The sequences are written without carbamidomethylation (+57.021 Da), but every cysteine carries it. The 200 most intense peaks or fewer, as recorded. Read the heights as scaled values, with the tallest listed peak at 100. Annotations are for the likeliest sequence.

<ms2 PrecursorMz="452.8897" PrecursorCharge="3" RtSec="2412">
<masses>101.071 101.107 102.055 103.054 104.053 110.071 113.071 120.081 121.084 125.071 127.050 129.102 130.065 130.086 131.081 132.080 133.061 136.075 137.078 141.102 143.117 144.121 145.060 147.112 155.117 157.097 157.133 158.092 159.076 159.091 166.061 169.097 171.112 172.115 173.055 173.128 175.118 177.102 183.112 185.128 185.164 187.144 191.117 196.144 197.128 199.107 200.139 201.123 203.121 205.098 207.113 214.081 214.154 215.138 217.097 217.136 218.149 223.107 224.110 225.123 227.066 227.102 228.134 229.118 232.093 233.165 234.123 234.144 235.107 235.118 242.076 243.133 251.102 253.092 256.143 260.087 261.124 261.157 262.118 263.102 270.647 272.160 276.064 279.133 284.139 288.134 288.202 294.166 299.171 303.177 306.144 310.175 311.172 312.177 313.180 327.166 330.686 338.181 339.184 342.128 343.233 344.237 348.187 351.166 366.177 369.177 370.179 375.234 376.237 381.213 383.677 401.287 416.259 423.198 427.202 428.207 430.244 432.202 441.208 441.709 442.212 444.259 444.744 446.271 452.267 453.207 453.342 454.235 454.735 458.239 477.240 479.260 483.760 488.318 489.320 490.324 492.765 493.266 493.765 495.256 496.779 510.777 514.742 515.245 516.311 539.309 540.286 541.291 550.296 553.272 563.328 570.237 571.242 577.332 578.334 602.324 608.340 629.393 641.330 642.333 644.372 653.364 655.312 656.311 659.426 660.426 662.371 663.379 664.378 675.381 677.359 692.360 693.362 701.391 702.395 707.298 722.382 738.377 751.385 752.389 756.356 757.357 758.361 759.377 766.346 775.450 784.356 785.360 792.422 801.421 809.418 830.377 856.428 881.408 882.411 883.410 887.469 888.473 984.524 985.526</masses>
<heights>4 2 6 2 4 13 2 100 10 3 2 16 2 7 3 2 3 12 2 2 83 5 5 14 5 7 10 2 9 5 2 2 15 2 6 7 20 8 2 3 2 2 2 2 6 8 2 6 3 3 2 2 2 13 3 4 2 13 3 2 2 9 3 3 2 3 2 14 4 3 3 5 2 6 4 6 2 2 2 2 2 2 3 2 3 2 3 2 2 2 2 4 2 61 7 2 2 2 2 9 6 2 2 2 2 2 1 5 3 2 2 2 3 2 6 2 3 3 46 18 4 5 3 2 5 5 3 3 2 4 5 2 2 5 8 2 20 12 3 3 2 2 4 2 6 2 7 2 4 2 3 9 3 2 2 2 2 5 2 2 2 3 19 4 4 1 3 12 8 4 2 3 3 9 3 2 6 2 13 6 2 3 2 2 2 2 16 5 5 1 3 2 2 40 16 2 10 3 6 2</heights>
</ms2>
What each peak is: 175.118: y(1), 312.177: y(2), 427.202: y(3), 540.286: y(4), 270.647: y(4)++, 655.312: y(5), 784.356: y(6), 881.408: y(7), 441.208: y(7)++, 514.742: y(8)++, 171.112: b(2), 272.160: b(3), 158.092: y(1)-NH3, 294.166: y(2)-H2O, 205.098: y(3)-H2O++, 766.346: y(6)-H2O, 383.677: y(6)-H2O++, 432.202: y(7)-H2O++, 311.172: b(4)-H2O, 458.239: b(5)-H2O, 143.117: a(2), 131.081: internal-TG-CO, 159.076: internal-TG, 187.144: internal-IT-CO, 197.128: internal-IT-H2O, 199.107: internal-PE-CO, 201.123: internal-DI-CO, 215.138: internal-IT, 227.102: internal-PE, 229.118: internal-DI, 253.092: internal-DH, 288.134: internal-TGF-H2O, 306.144: internal-TGF, 342.128: internal-PED, 366.177: internal-IDH, 570.237: internal-PEDID, 707.298: internal-PEDIDH, 102.055: imm(E), 110.071: imm(H), 120.081: imm(F), 121.084: imm(F) iso1, 144.121: a(2) iso1, 172.115: b(2) iso1, 313.180: y(2) iso1, 428.207: y(3) iso1, 441.709: y(7)++ iso1, 442.212: y(7)++ iso2, 515.245: y(8)++ iso1, 541.291: y(4) iso1, 571.242: internal-PEDID iso1, 656.311: y(5) iso1, 785.360: y(6) iso1, 882.411: y(7) iso1, 883.410: y(7) iso2
Proposed sequence: GITGFPEDIDHR (prob. 99%)
Mods: none | Formula: C59H89N17O20 | Monoisotopic mass: 1355.6470 Da | Precursor mass error: +0.2 ppm | Intensity explained: 53% | Backbone bonds with an ion: 10 of 11 | Stretches of unproven order: G1-I2
Probably co-isolated: DGSLPWVRPDSK (3+), giving 147.112: y(1), 173.055: b(2), 234.144: y(2), 260.087: b(3), 602.324: y(5), 701.391: y(6), 887.469: y(7), 984.524: y(8)

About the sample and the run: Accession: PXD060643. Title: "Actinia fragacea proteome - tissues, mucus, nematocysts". Species: Actinia fragacea. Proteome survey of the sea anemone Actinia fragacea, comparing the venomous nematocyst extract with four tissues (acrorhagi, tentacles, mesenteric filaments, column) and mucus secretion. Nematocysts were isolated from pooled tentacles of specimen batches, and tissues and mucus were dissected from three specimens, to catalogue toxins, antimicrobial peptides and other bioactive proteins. The sample: material: nematocysts; extract: SDT buffer protein extract, trypsin digest. Protease: trypsin. MS/MS acquired on Q Exactive HF.